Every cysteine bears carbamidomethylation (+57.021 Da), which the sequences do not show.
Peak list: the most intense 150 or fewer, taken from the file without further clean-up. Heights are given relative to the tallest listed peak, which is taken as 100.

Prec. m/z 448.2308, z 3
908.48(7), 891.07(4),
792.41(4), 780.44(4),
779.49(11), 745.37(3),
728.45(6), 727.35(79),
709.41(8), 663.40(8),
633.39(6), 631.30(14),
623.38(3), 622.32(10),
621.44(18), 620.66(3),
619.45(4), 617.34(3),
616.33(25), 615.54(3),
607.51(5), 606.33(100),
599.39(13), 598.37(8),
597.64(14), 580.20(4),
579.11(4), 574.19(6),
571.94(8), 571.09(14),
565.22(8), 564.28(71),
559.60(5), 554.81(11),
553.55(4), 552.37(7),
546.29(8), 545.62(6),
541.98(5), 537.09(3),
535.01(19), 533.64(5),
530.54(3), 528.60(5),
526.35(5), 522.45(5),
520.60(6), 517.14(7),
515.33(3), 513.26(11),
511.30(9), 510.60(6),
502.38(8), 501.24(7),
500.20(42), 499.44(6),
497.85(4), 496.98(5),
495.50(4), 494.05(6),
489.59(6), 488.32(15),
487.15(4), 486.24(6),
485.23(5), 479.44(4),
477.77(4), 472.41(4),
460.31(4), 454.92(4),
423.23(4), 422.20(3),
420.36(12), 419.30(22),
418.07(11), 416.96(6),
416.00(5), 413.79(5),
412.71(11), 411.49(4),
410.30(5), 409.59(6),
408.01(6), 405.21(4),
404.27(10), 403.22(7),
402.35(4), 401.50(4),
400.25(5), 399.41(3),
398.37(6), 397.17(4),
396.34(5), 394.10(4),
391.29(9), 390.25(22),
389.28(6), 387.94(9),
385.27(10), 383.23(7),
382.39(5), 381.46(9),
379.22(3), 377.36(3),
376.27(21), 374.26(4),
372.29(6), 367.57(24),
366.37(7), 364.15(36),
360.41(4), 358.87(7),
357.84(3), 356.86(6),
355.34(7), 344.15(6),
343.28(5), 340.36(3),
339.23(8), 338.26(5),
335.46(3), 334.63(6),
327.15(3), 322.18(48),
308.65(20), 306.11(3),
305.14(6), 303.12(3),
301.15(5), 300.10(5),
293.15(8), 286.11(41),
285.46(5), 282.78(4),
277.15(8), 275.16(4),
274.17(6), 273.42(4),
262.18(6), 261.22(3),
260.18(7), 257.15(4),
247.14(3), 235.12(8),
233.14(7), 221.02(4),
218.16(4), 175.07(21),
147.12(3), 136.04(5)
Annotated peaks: [(175.07, "y1 +R"), (322.18, "y2 +F"), (564.28, "y4 +EI"), (727.35, "y5 +Y"), (364.15, "y5^2"), (606.33, "y9^2"), (260.18, "b2 +MK"), (488.32, "b4 +EV"), (616.33, "b5 +Q"), (308.65, "b5^2"), (779.49, "b6 +Y"), (390.25, "b6^2"), (908.48, "b7 +E"), (511.30, "b8^2 +I"), (546.29, "y4-H2O"), (419.30, "y6-H2O^2"), (502.38, "b8-H2O^2"), (136.04, "Y immonium"), (565.22, "y4 iso1"), (617.34, "b5 iso1"), (728.45, "y5 iso1"), (780.44, "b6 iso1")]
Putative peptide: MKEVQYEIFR
Reliability: 99%
Elemental formula: C61H95N15O17S; Bonds covered: 8 of 9; Residues the ladder does not order: E3-V4

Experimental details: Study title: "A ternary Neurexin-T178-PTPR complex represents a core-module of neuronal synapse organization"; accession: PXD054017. The study covers Mus musculus and Rattus norvegicus. Conditions of this sample: material: brain membrane fraction; treatment: affinity purification with anti-PTPRS; method: Orbitrap Elite, CID top10. The digest was prepared with trypsin. Fragmentation by CID. MS2 resolution: low (0.5 m/z tolerance).